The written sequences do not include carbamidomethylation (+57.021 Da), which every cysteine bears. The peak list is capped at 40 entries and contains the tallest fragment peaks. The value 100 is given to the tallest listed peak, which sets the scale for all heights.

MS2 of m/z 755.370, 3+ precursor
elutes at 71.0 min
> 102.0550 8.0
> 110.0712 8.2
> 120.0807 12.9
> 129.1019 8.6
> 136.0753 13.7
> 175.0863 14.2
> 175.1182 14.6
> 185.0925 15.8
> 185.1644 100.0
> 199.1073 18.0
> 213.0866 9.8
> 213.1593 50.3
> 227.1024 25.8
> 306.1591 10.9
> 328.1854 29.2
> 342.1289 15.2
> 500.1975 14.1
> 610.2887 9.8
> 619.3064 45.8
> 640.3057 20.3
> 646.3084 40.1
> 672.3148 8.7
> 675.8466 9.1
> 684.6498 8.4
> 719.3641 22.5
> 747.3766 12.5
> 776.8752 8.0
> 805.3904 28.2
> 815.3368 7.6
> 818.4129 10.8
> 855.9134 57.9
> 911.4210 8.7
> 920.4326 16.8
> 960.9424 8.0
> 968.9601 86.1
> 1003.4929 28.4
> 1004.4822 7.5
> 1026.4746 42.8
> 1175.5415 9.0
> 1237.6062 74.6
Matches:
#1 IVDPETGDSLPHGQAGEICIR (very high, 99%)
Modifications: only the fixed ones
Formula: C95H154N28O34S
Calculated mass: 2263.0903 Da
Intensity explained: 86%
Cleavages seen: 13 of 20
From protein: 4-coumarate--CoA ligase (AXG93_1953s1040, A0A176VST6)
Location: 384-404
Species: Marchantia polymorpha
Precursor neutral mass: 2263.088 Da
Annotation:
> 102.0550 8.0 imm. E
> 110.0712 8.2 imm. H
> 120.0807 12.9 unassigned
> 129.1019 8.6 unassigned
> 136.0753 13.7 unassigned
> 175.0863 14.2 unassigned
> 175.1182 14.6 y1
> 185.0925 15.8 internal DP-CO
> 185.1644 100.0 a2
> 199.1073 18.0 internal PE-CO
> 213.0866 9.8 internal DP
> 213.1593 50.3 b2
> 227.1024 25.8 internal PE
> 306.1591 10.9 unassigned
> 328.1854 29.2 b3
> 342.1289 15.2 internal DPE
> 500.1975 14.1 internal PETGD
> 610.2887 9.8 unassigned
> 619.3064 45.8 y11++
> 640.3057 20.3 unassigned
> 646.3084 40.1 y18+++
> 672.3148 8.7 unassigned
> 675.8466 9.1 y12++
> 684.6498 8.4 y19+++
> 719.3641 22.5 y13++
> 747.3766 12.5 y6
> 776.8752 8.0 y14++
> 805.3904 28.2 y15++
> 815.3368 7.6 unassigned
> 818.4129 10.8 y7
> 855.9134 57.9 y16++
> 911.4210 8.7 y17-H2O++
> 920.4326 16.8 y17++
> 960.9424 8.0 unassigned
> 968.9601 86.1 y18++
> 1003.4929 28.4 y9
> 1004.4822 7.5 unassigned
> 1026.4746 42.8 y19++
> 1175.5415 9.0 unassigned
> 1237.6062 74.6 y11

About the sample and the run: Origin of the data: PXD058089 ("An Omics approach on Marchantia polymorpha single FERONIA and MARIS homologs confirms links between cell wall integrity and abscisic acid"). The sample comes from Marchantia polymorpha. The sample: run type: fraction series; material: thallus with rhizoids; pooled conditions: Tak-1, Tak-2, Mpfer-1, Mpmri-1; extract: strong cation exchange fractionation; fraction: SCX fraction 7. The enzyme used for digestion was trypsin. Tandem mass spectra were obtained on Q Exactive Plus by means of HCD fragmentation.